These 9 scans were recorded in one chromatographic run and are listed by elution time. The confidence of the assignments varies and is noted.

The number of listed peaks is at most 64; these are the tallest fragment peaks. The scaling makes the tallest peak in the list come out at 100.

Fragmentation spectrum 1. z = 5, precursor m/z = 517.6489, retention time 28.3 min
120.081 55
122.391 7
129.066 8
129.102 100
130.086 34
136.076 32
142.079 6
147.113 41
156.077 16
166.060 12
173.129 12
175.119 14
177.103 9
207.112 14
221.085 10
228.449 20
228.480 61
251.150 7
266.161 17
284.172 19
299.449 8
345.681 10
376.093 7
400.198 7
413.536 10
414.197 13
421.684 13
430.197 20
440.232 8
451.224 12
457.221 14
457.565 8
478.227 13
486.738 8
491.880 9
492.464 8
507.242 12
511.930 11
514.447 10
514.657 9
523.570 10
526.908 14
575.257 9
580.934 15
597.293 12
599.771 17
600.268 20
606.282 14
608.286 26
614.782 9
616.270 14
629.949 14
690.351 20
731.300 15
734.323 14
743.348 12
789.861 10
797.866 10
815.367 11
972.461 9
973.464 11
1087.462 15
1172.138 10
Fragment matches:
147.113: y1 +K
284.172: y2 +H
690.351: y6
345.681: y6 2+
457.221: y11 3+
430.197: b7 2+
972.461: b8 +I
486.738: b8 2+
608.286: b10 2+ +QD
797.866: b13 2+ +LHE
129.102: y1-H2O
130.086: y1-NH3
266.161: y2-H2O
973.464: y8-NH3
734.323: y12-NH3 2+
421.684: b7-NH3 2+
478.227: b8-NH3 2+
599.771: b10-NH3 2+
400.198: int. YVH
136.076: Y immonium
600.268: b10-NH3 2+ M+1
Assignment: KDTERNDIQDLHEYHSGYVHK - 0.90
Error: -0.8 ppm; Bond coverage: 7 of 20; Measured neutral mass: 2583.208 Da

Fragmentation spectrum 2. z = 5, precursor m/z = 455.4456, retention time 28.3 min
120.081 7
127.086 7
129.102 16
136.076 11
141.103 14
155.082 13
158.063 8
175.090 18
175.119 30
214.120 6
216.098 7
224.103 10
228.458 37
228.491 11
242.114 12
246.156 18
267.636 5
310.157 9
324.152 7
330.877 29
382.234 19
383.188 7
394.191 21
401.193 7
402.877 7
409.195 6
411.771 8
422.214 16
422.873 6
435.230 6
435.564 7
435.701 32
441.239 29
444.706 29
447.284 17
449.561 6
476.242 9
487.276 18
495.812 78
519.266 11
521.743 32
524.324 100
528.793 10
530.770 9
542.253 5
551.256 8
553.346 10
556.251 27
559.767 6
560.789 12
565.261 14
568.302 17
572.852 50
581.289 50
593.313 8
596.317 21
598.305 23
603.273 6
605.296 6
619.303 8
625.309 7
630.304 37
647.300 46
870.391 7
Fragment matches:
175.119: y1 +R
246.156: y2 +A
553.346: y5 +PLP
411.771: y7 2+ +LR
447.284: y8 2+ +A
495.812: y9 2+ +P
330.877: y9 3+
524.324: y10 2+ +G
572.852: y11 2+ +P
382.234: y11 3+
409.195: b3 +HRD
647.300: b5 +TH
324.152: b5 2+
401.193: b7 2+ +PG
444.706: b8 2+ +S
521.743: b10 2+ +PG
565.261: b11 2+ +S
870.391: b8-H2O
435.701: b8-H2O 2+
556.251: b11-H2O 2+
619.303: a5
127.086: int. PG-CO
155.082: int. PG
224.103: int. PGS-H2O
242.114: int. PGS
Assignment: HRDTHPGSPGSPGPALRPLPAR - 0.99
Error: -0.9 ppm; Bond coverage: 13 of 21; Measured neutral mass: 2272.192 Da

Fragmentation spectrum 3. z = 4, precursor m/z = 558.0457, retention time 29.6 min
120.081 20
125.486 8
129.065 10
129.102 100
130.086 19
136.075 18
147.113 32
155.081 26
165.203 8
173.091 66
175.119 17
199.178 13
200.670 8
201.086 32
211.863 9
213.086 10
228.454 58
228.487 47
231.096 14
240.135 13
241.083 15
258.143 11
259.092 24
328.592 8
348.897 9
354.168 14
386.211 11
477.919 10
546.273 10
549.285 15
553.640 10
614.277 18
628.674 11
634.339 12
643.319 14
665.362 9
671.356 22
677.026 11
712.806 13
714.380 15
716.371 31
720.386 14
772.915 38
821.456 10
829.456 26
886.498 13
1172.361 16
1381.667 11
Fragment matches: nothing assigned
Assignment: unidentified
Measured neutral mass: 2228.154 Da

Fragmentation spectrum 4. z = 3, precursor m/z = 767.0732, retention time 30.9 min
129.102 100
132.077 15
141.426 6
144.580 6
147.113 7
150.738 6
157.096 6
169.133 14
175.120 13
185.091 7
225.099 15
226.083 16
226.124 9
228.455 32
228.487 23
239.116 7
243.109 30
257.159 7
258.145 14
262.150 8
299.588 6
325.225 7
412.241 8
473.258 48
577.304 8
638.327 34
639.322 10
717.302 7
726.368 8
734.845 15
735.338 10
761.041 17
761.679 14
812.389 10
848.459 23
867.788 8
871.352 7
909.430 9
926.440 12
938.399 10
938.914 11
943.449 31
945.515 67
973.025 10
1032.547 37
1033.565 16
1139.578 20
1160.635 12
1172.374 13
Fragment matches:
147.113: y1 +K
638.327: y5
848.459: y7 +PL
945.515: y8 +P
473.258: y8 2+
1032.547: y9 +S
1160.635: y10 +K
243.109: b2 +NQ
943.449: b8
1139.578: b10 +PV
726.368: b13 2+ +KSP
129.102: y1-H2O
257.159: y2-H2O
258.145: y2-NH3
225.099: b2-H2O
226.083: b2-NH3
926.440: b8-NH3
157.096: int. SP-CO
185.091: int. SP
325.225: int. PVK
Assignment: NQLNKETDPVKSPPLPEHQK - 0.90
Error: +0.4 ppm; Bond coverage: 8 of 19; Measured neutral mass: 2298.198 Da

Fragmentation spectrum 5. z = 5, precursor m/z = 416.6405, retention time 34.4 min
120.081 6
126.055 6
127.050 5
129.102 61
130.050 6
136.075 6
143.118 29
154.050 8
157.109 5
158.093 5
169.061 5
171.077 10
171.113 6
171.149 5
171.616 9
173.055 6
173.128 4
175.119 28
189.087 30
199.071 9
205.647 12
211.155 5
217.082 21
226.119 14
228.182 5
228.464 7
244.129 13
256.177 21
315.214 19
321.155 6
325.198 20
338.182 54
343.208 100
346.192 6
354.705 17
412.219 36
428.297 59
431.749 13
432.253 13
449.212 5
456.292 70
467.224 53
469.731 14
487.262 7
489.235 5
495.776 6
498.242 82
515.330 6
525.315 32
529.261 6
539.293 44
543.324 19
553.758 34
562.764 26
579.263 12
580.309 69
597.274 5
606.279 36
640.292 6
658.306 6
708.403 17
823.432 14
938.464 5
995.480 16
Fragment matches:
175.119: y1 +R
432.253: y3 +KE
157.109: y1-H2O
158.093: y1-NH3
120.081: F immonium
Assignment: LENHVNDIKKPFVIKER - 0.60
Measured neutral mass: 2078.166 Da
Likely also present: RVSISEGDDKIEYR (4+), giving b2 256.177, y2 338.182, b3 343.208, b4 456.292, y3 467.224, b5 543.324, y4 580.309, y5 708.403, y6 823.432, y8 995.480

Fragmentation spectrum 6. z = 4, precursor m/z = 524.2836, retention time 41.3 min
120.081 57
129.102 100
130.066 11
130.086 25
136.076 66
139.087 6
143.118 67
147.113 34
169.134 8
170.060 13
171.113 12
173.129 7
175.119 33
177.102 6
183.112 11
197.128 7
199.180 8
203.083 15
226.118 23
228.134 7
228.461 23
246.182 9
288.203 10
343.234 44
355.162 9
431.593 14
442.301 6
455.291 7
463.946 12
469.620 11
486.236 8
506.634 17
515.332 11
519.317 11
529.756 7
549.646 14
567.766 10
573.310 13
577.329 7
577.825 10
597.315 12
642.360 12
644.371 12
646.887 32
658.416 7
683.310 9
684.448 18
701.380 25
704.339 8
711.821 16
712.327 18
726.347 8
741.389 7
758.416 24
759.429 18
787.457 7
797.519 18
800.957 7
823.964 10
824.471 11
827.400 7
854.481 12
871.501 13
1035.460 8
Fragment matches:
147.113: y1 +K
246.182: y2 +V
343.234: y3 +P
442.301: y4 +V
684.448: y6 +NK
797.519: y7 +L
800.957: y15 2+
1035.460: b10
129.102: y1-H2O
130.086: y1-NH3
136.076: Y immonium
Assignment: MM[Oxidation]SKPQTSGAYVLNKVPVK - 0.55 or M[Oxidation]MSKPQTSGAYVLNKVPVK - 0.35
The doubt is over which residue is modified.
Measured neutral mass: 2093.105 Da

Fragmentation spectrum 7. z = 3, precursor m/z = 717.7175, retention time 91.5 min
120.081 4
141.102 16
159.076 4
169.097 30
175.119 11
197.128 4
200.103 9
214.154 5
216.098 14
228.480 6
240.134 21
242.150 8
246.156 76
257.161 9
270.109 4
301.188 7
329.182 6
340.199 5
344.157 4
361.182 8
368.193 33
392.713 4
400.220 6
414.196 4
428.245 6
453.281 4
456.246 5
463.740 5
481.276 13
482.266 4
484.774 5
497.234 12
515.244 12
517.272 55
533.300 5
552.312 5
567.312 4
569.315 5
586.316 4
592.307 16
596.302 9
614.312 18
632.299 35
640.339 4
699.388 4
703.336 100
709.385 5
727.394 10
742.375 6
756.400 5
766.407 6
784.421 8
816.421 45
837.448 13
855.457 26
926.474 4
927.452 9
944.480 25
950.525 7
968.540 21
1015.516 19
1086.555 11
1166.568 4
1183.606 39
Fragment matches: nothing assigned
Assignment: not identified
Measured neutral mass: 2150.131 Da

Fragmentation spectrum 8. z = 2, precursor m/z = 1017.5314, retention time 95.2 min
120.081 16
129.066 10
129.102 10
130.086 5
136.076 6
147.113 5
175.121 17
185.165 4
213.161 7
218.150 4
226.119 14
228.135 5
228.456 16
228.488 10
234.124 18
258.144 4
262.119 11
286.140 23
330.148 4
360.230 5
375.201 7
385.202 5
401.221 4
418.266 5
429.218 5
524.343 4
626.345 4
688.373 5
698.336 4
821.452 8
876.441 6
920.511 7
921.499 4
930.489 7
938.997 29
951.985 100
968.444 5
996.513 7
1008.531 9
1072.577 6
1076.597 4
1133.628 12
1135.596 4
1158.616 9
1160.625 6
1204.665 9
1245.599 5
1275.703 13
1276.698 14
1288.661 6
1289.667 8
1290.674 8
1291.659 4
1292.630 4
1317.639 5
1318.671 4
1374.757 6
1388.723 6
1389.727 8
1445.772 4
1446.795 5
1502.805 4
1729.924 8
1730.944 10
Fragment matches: nothing assigned
Assignment: unassigned
Measured neutral mass: 2033.048 Da

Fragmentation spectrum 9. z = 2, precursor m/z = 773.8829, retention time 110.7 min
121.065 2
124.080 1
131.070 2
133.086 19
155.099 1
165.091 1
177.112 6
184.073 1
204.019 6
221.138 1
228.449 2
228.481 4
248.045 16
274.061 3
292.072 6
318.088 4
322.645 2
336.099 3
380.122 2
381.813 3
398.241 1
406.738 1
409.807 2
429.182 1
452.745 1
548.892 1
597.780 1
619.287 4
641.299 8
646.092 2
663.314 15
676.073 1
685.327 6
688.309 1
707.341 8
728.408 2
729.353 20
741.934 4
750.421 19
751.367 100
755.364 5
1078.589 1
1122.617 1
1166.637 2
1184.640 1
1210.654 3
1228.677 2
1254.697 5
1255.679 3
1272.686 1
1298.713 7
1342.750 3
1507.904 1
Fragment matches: nothing assigned
Assignment: unassigned
Measured neutral mass: 1545.751 Da

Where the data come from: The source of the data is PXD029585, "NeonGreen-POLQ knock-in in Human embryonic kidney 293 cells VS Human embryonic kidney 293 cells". Taxonomy: Homo sapiens. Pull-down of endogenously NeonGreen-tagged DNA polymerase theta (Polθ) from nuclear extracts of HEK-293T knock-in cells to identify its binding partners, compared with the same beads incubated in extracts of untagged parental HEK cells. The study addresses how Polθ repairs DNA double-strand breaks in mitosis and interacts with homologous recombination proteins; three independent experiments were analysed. Experimental condition: strain: HEK-293T; material: nuclear extract; extract: mNeonGreen-Trap immunoprecipitation. Digested with trypsin. Recorded with HCD fragmentation (instrument: Orbitrap Exploris 480).